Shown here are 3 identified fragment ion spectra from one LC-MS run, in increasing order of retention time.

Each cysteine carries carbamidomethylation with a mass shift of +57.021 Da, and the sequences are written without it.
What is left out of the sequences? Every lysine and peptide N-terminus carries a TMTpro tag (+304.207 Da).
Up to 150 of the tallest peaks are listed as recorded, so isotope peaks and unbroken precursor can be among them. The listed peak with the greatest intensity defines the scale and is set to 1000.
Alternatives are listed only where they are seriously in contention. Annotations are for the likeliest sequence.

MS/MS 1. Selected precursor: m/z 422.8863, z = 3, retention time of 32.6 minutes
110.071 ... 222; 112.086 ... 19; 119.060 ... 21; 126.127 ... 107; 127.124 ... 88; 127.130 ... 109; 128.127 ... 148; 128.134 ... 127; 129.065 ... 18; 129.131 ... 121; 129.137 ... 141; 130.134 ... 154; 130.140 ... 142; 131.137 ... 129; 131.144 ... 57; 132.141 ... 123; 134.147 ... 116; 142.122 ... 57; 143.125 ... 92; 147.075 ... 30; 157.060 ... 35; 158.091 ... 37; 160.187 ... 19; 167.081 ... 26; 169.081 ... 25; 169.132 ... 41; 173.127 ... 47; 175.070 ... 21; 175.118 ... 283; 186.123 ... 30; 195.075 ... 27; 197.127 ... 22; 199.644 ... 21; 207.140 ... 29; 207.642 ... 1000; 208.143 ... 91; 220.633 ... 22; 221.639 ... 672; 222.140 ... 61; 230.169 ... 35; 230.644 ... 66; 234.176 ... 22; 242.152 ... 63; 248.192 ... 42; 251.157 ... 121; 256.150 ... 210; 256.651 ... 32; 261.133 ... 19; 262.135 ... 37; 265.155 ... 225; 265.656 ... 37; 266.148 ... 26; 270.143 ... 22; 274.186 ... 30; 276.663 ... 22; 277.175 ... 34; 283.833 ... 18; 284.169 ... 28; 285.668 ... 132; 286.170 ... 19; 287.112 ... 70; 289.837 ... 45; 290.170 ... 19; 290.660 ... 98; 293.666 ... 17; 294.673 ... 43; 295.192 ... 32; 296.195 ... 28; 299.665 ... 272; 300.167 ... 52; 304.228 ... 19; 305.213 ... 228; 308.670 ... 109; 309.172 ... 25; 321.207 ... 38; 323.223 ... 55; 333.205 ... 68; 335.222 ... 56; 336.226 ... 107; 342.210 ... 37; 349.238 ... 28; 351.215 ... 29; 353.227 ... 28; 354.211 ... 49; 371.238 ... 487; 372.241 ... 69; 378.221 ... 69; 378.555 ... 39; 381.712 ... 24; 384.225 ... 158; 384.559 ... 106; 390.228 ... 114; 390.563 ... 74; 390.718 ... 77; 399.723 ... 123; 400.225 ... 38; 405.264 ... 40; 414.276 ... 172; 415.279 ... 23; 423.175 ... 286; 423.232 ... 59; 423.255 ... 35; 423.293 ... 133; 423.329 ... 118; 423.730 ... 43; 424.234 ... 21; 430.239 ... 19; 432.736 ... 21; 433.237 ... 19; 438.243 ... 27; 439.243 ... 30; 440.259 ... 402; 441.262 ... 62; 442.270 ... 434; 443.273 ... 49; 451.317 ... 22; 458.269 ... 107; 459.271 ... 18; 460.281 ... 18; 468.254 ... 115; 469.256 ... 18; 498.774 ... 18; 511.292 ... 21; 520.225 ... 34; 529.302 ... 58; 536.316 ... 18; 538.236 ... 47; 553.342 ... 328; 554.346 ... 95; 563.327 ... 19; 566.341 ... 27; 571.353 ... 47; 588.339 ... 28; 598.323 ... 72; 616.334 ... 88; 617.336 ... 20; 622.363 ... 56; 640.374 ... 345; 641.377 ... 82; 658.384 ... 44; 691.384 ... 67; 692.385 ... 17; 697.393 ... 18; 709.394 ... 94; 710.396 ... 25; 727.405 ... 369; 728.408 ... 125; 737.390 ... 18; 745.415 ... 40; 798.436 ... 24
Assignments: 110.071 immonium H, 112.086 immonium R-NH3, 126.127 reporter, 127.124 reporter, 127.130 reporter, 128.127 reporter, 128.134 reporter, 129.131 reporter, 129.137 reporter, 130.134 reporter, 130.140 reporter, 131.137 reporter, 131.144 reporter, 132.141 reporter, 134.147 reporter, 147.075 int SS-CO, 157.060 int SS-H2O, 158.091 y(1)-NH3, 169.132 int PV-CO, 175.070 int SS, 175.118 y(1), 186.123 y(3)++, 197.127 int PV, 220.633 y(4)-H3PO4++, 221.639 b(1)++, 222.140 b(1)++ iso1, 256.150 b(2)-H2O++, 256.651 b(2)-H2O++ iso1, 265.155 b(2)++, 265.656 b(2)++ iso1, 274.186 y(2), 277.175 y(5)-H3PO4++, 299.665 b(3)-H2O++, 300.167 b(3)-H2O++ iso1, 305.213 cleaved tag, 308.670 b(3)++, 309.172 b(3)++ iso1, 353.227 y(3)-H2O, 354.211 y(3)-NH3, 371.238 y(3), 372.241 y(3) iso1, 390.228 precursor-H3PO4+++, 390.563 precursor-H3PO4+++ iso1, 399.723 b(5)-H3PO4++, 400.225 b(5)-H3PO4++ iso1, 414.276 a(1), 415.279 a(1) iso1, 440.259 y(4)-H3PO4, 441.262 y(4)-H3PO4 iso1, 442.270 b(1), 443.273 b(1) iso1, 511.292 b(2)-H2O, 520.225 y(4)-H2O, 529.302 b(2), 538.236 y(4), 553.342 y(5)-H3PO4, 554.346 y(5)-H3PO4 iso1, 588.339 a(3), 598.323 b(3)-H2O, 616.334 b(3), 617.336 b(3) iso1, 640.374 y(6)-H3PO4, 641.377 y(6)-H3PO4 iso1, 727.405 y(7)-H3PO4, 728.408 y(7)-H3PO4 iso1, 798.436 b(5)-H3PO4
Peptide candidates:
- HSSIS(+79.97)PVR (99%)
Chemical formula: C45[13C]7H89N14[15N]2O18P; Monoisotopic mass: 1265.6454 Da; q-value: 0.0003

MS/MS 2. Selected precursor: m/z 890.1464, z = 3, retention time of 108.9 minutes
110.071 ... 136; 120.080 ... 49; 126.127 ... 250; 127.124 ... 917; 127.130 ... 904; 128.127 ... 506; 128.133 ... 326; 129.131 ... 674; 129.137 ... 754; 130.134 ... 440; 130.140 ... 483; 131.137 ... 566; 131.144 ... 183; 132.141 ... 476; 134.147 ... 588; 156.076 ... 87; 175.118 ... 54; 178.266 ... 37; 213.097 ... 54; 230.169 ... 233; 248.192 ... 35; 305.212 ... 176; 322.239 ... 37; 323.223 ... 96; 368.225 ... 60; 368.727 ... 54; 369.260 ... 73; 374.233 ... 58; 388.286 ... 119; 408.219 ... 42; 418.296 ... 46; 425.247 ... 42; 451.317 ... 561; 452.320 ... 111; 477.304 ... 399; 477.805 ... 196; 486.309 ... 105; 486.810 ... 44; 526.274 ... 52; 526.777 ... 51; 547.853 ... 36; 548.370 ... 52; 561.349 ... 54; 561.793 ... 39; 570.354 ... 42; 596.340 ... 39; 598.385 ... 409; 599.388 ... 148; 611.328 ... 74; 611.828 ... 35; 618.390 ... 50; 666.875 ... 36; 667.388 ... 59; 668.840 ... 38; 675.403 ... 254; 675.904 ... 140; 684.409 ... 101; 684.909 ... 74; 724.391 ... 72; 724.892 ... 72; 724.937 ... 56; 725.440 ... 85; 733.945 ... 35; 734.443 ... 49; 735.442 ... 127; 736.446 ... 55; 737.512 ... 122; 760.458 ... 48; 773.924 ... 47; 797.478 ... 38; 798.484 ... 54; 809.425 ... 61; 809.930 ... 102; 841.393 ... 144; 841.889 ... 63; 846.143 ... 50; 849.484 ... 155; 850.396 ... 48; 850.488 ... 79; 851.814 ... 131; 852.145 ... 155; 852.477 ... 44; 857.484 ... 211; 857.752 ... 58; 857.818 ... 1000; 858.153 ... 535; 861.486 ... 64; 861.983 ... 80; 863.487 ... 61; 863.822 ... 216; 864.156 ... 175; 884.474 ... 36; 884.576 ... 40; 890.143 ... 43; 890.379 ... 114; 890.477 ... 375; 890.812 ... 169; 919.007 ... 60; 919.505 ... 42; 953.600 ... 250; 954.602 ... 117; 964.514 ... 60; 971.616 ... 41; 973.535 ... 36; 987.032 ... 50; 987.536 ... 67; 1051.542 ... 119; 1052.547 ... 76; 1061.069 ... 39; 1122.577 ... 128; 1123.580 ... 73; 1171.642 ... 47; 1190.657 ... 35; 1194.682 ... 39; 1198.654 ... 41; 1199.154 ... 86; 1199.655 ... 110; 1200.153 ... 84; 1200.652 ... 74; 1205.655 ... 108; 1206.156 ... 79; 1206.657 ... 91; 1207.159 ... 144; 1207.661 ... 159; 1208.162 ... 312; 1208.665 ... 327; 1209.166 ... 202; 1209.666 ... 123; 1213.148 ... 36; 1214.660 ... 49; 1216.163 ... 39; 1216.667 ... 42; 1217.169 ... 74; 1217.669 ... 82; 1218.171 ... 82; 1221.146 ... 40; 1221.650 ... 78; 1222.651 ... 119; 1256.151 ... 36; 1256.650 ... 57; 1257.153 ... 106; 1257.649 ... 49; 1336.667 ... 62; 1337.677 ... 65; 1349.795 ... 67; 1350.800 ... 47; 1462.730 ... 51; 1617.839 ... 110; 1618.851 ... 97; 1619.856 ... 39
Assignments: 110.071 immonium H, 120.080 immonium F, 126.127 reporter, 127.124 reporter, 127.130 reporter, 128.127 reporter, 128.133 reporter, 129.131 reporter, 129.137 reporter, 130.134 reporter, 130.140 reporter, 131.137 reporter, 131.144 reporter, 132.141 reporter, 134.147 reporter, 305.212 cleaved tag, 368.225 y(3)++, 368.727 y(3)++ iso1, 369.260 b(1)++, 425.247 y(4)++, 451.317 y(1), 452.320 y(1) iso1, 477.304 b(3)-H3PO4++, 477.805 b(3)-H3PO4++ iso1, 526.274 y(6)++, 526.777 y(6)++ iso1, 561.349 b(5)-H3PO4++, 561.793 y(7)++, 598.385 y(2), 599.388 y(2) iso1, 611.328 y(8)++, 611.828 y(8)++ iso1, 666.875 b(6)++, 668.840 y(9)++, 675.403 b(7)-H3PO4++, 675.904 b(7)-H3PO4++ iso1, 724.391 b(7)++, 724.892 b(7)++ iso1, 724.937 b(8)-H3PO4++, 725.440 b(8)-H3PO4++ iso1, 735.442 y(3), 736.446 y(3) iso1, 737.512 b(1), 760.458 b(9)-H3PO4++, 773.924 b(8)++, 809.425 y(12)++, 809.930 y(12)++ iso1, 849.484 y(4), 850.488 y(4) iso1, 857.484 precursor-H3PO4+++, 861.486 b(11)-H3PO4++, 861.983 b(11)-H3PO4++ iso1, 884.474 precursor-NH3+++, 884.576 b(2), 890.143 precursor+++, 953.600 b(3)-H3PO4, 954.602 b(3)-H3PO4 iso1, 964.514 y(5), 987.032 b(13)-H3PO4++, 987.536 b(13)-H3PO4++ iso1, 1051.542 y(6), 1052.547 y(6) iso1, 1122.577 y(7), 1123.580 y(7) iso1, 1221.650 y(8), 1336.667 y(9), 1337.677 y(9) iso1, 1349.795 b(7)-H3PO4, 1350.800 b(7)-H3PO4 iso1, 1617.839 y(12), 1618.851 y(12) iso1, 1619.856 y(12) iso2
Peptide candidates:
- KFS(+79.97)PALDVASDNHFK (99%)
Chemical formula: C100[13C]21H190N23[15N]6O35P; Monoisotopic mass: 2667.4243 Da; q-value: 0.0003

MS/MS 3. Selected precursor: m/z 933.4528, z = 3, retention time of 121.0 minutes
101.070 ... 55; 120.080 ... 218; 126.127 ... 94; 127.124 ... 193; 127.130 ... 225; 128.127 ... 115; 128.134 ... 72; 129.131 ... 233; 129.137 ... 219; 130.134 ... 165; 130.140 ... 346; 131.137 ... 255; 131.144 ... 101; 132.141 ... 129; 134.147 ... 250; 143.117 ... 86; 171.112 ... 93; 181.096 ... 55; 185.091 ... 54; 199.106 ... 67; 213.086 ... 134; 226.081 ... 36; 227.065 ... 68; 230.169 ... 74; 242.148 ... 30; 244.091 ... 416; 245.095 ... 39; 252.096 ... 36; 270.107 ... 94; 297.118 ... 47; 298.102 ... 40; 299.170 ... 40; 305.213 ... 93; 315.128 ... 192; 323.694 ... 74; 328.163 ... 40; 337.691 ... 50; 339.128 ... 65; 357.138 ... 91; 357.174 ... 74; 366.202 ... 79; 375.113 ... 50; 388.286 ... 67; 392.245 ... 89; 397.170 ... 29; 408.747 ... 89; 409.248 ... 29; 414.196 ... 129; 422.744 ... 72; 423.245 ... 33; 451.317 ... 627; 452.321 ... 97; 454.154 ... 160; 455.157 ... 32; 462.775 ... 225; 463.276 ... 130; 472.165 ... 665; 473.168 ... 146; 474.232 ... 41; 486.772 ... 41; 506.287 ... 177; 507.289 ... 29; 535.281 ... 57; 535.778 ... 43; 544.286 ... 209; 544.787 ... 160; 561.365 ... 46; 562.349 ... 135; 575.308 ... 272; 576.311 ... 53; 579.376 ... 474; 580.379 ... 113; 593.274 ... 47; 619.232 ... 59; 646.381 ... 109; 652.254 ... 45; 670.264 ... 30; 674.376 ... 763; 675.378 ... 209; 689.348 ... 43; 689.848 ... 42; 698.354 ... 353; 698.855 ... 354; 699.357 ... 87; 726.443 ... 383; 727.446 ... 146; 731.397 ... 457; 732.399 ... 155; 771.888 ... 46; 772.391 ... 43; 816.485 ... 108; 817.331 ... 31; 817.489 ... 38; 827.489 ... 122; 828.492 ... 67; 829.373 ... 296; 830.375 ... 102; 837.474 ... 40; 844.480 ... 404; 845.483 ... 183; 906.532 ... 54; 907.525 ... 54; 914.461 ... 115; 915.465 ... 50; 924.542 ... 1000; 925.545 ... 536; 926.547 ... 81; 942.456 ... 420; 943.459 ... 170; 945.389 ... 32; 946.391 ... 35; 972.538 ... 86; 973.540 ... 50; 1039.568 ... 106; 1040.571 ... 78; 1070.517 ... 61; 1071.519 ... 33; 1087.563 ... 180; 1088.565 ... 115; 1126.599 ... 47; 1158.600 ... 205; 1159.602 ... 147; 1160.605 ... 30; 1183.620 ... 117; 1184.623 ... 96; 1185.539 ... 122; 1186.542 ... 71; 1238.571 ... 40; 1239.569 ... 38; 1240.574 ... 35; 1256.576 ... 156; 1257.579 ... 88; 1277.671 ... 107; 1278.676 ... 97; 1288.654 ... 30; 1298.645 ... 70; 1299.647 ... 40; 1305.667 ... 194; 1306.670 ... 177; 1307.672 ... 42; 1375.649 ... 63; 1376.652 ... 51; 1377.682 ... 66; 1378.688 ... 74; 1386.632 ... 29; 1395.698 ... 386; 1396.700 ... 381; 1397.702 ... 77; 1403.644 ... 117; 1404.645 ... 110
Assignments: 101.070 immonium Q, 120.080 immonium F, 126.127 reporter, 127.124 reporter, 127.130 reporter, 128.127 reporter, 128.134 reporter, 129.131 reporter, 129.137 reporter, 130.134 reporter, 130.140 reporter, 131.137 reporter, 131.144 reporter, 132.141 reporter, 134.147 reporter, 143.117 int GI-CO, 171.112 int GI, 181.096 int PT-H2O, 185.091 int PD-CO, 199.106 int PT, 213.086 int PD, 242.148 int IQ, 244.091 int QD, 245.095 int QD iso1, 270.107 int PDG, 299.170 int GIQ, 305.213 cleaved tag, 315.128 int QDA, 357.138 int PDGS, 357.174 int IQD, 375.113 int DGSD, 392.245 b(1), 414.196 int GIQD, 451.317 y(1), 452.321 y(1) iso1, 462.775 y(5)++, 463.276 y(5)++ iso1, 472.165 int PDGSD, 473.168 int PDGSD iso1, 474.232 int PTFQ, 506.287 b(2), 507.289 b(2) iso1, 561.365 y(2)-H2O, 562.349 y(2)-NH3, 575.308 b(3)-H3PO4, 576.311 b(3)-H3PO4 iso1, 579.376 y(2), 580.379 y(2) iso1, 674.376 b(4)-H3PO4, 675.378 b(4)-H3PO4 iso1, 689.348 y(10)-H2O++, 689.848 y(10)-H2O++ iso1, 698.354 y(10)++, 698.855 y(10)++ iso1, 699.357 y(10)++ iso2, 726.443 y(3), 727.446 y(3) iso1, 731.397 b(5)-H3PO4, 732.399 b(5)-H3PO4 iso1, 771.888 y(11)++, 772.391 y(11)++ iso1, 827.489 y(4), 828.492 y(4) iso1, 829.373 b(5), 830.375 b(5) iso1, 844.480 b(6)-H3PO4, 845.483 b(6)-H3PO4 iso1, 906.532 y(5)-H2O, 914.461 a(6), 915.465 a(6) iso1, 924.542 y(5), 925.545 y(5) iso1, 926.547 y(5) iso2, 942.456 b(6), 943.459 b(6) iso1, 972.538 b(7)-H3PO4, 973.540 b(7)-H3PO4 iso1, 1039.568 y(6), 1040.571 y(6) iso1, 1070.517 b(7), 1071.519 b(7) iso1, 1087.563 b(8)-H3PO4, 1088.565 b(8)-H3PO4 iso1, 1126.599 y(7), 1158.600 b(9)-H3PO4, 1159.602 b(9)-H3PO4 iso1, 1160.605 b(9)-H3PO4 iso2, 1183.620 y(8), 1184.623 y(8) iso1, 1185.539 b(8), 1186.542 b(8) iso1, 1238.571 b(9)-H2O, 1239.569 b(9)-H2O iso1, 1240.574 b(9)-H2O iso2, 1256.576 b(9), 1257.579 b(9) iso1, 1298.645 y(9), 1299.647 y(9) iso1, 1305.667 b(10)-H3PO4, 1306.670 b(10)-H3PO4 iso1, 1307.672 b(10)-H3PO4 iso2, 1375.649 a(10), 1376.652 a(10) iso1, 1377.682 y(10)-H2O, 1378.688 y(10)-H2O iso1, 1395.698 y(10), 1396.700 y(10) iso1, 1397.702 y(10) iso2, 1403.644 b(10), 1404.645 b(10) iso1
Peptide candidates:
- SNS(+79.97)VGIQDAFPDGSDPTFQK (99%)
Chemical formula: C107[13C]14H187N26[15N]4O43P; Monoisotopic mass: 2797.3457 Da; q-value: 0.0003

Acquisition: Sample conditions: fraction: 6. The protease used was trypsin. Spectra were acquired by HCD fragmentation.